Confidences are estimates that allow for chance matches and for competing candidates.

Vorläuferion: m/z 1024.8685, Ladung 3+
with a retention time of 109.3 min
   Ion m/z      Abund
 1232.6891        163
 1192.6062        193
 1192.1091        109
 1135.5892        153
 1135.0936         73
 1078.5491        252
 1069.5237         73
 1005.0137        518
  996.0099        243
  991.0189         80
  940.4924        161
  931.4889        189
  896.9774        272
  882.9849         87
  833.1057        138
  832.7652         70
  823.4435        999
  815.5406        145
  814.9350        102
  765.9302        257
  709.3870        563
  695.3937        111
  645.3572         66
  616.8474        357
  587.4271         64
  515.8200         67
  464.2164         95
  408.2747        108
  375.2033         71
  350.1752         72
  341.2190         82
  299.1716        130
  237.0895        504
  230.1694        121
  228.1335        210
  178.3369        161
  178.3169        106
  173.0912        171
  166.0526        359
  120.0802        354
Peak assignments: 166.0526 (y1 +M(ox)) | 237.0895 (y2 +A) | 350.1752 (y3 +L) | 464.2164 (y5 +GG) | 587.4271 (b1 +(tmt)-K(tmt)) | 815.5406 (b3 +LD) | 408.2747 (b3++) | 515.8200 (b5++ +TN) | 1232.6891 (b7 +SD) | 616.8474 (b7++) | 645.3572 (b8++ +G) | 709.3870 (b9++ +Q) | 765.9302 (b10++ +L) | 823.4435 (b11++ +D) | 896.9774 (b12++ +F) | 940.4924 (b13++ +S) | 1005.0137 (b14++ +E) | 1078.5491 (b15++ +F) | 1135.0936 (b16++ +L) | 1192.1091 (b17++ +N) | 173.0912 (y2-CH4SO) | 814.9350 (b11-NH3++) | 931.4889 (b13-H2O++) | 996.0099 (b14-H2O++) | 228.1335 (internal LN) | 299.1716 (internal GQL) | 341.2190 (internal LNL) | 375.2033 (internal FLN) | 120.0802 (immonium F) | 230.1694 (intact tag) | 1135.5892 (b16++ iso1) | 1192.6062 (b17++ iso1)
Best candidate: (tmt)-K(tmt)LDTNSDGQLDFSEFLNLIGGLAM(ox)
Conf.: 0.99
Modifications: a TMT 6/10/11-plex tag on the N-terminus, a TMT 6/10/11-plex tag on K1 and oxidation on M24 | Monoisotopic mass: 3071.5891 Da | Precursor mass error: -1.8 ppm | Matched intensity: 90% | Protein: Protein S100-A11 (S100A11, P31949) | Position in protein: 66-89 | Species: Homo sapiens | Cleavage: one end was not made by the enzyme | Order not fixed by the main ion series: L2-D3, T4-N5, S6-D7

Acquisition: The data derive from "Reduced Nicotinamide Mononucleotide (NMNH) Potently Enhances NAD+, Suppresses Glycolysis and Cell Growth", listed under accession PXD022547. This sample is of Homo sapiens origin. The sample: material: cultured cells. Peptides were produced with trypsin as the protease. These are HCD spectra acquired on Orbitrap Fusion Lumos.